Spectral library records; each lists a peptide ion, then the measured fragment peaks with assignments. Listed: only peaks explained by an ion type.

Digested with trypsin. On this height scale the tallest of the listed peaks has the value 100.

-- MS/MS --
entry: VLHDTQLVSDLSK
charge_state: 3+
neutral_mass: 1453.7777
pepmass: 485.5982
mass, RelativeIntensity, Ion
129.101, 100, y1-H2O+
147.110, 18, y1+
234.144, 13, y2+
350.220, 4, b3+
465.247, 5, b4+
549.288, 28, y5+
566.295, 6, b5+
648.357, 17, y6+
676.339, 7, b6-H2O+
694.353, 19, b6+
761.441, 7, y7+
807.438, 9, b7+
Probability correct: 99%

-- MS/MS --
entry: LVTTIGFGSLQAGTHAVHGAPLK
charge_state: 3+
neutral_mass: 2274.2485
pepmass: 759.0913
mass, RelativeIntensity, Ion
120.081, 3, immonium F
129.102, 43, y1-H2O+
147.113, 5, y1+
203.103, 5, TT internal
213.158, 22, b2+
296.197, 3, b3-H2O+
314.206, 5, b3+
357.250, 19, y3+
397.248, 15, b4-H2O+
415.254, 3, b4+
485.315, 10, y5+
622.372, 12, y6+
792.478, 6, y8+
929.536, 8, y9+
1087.600, 19, y11+
1158.637, 23, y12+
1268.681, 5, y13-H2O+
1269.675, 6, y13-NH3+
1286.698, 9, y13+
1399.782, 6, y14+
1486.830, 7, y15+
1525.837, 3, y16-H2O+
1543.834, 32, y16+
1690.903, 23, y17+
1729.911, 13, y18-H2O+
1747.923, 100, y18+
1842.991, 5, y19-H2O+
1861.015, 29, y19+
1962.057, 15, y20+
2045.101, 6, y21-H2O+
2063.104, 32, y21+
Probability correct: 99%

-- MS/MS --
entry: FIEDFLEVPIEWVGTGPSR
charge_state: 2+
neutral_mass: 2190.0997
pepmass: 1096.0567
mass, RelativeIntensity, Ion
120.081, 9, immonium F
175.119, 1, y1+
233.165, 12, a2+
235.108, 1, DF-CO internal
243.133, 3, IE internal
245.079, 2, ED internal
261.160, 8, b2+
263.104, 2, DF internal
340.188, 1, PIE internal
376.187, 3, DFL internal
390.203, 5, b3+
392.148, 6, EDF internal
416.226, 3, y4+
477.232, 2, a4+
487.219, 3, b4-H2O+
505.230, 12, b4+
517.274, 1, y5+
526.266, 1, PIEW internal
574.294, 8, y6+
624.306, 4, a5+
652.298, 6, b5+
673.364, 4, y7+
737.390, 2, a6+
765.382, 3, b6+
859.443, 8, y8+
894.425, 4, b7+
988.486, 4, y9+
993.493, 1, b8+
1101.568, 2, y10+
1198.624, 100, y11+
1297.690, 19, y12+
1426.736, 17, y13+
1539.818, 8, y14+
Probability correct: 99%

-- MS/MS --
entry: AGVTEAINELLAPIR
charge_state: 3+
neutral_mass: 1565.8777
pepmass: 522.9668
mass, RelativeIntensity, Ion
102.055, 13, immonium E
175.119, 14, y1+
193.130, 8, y3++
211.144, 9, PI internal
228.135, 10, b3+
231.099, 6, TE internal
288.204, 2, y2+
329.184, 3, b4+
357.180, 7, INE internal
368.228, 13, y3-NH3+
385.252, 35, y3+
415.219, 3, TEAI internal
428.217, 6, EAIN internal
440.209, 6, b5-H2O+
456.293, 53, y4+
511.251, 9, b6-H2O+
529.259, 12, b6+
569.377, 100, y5+
642.345, 8, b7+
682.463, 23, y6+
867.425, 5, b9-H2O+
885.429, 16, b9+
925.550, 17, y8+
Probability correct: 99%

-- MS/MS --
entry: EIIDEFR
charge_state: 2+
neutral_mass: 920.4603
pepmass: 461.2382
mass, RelativeIntensity, Ion
102.055, 10, a1+
120.080, 11, immonium F
175.119, 12, y1+
201.124, 4, ID-CO internal
215.139, 62, a2+
225.124, 7, b2-H2O+
229.118, 7, ID internal
243.134, 11, b2+
277.120, 4, EF internal
305.160, 7, y2-NH3+
322.188, 34, y2+
433.217, 6, y3-H2O+
451.231, 35, y3+
566.257, 100, y4+
679.341, 97, y5+
792.425, 4, y6+
Probability correct: 99%

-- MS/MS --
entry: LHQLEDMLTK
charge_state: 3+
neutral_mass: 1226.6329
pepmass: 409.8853
mass, RelativeIntensity, Ion
104.053, 31, immonium M
110.071, 25, immonium H
147.113, 44, y1+
230.150, 14, y2-H2O+
248.158, 68, y2+
251.150, 80, b2+
266.126, 8, HQ internal
361.238, 45, y3+
379.209, 100, b3+
464.298, 26, a4+
492.290, 40, b4+
607.311, 33, y5+
621.334, 8, b5+
718.343, 16, b6-H2O+
736.360, 16, b6+
Probability correct: 99%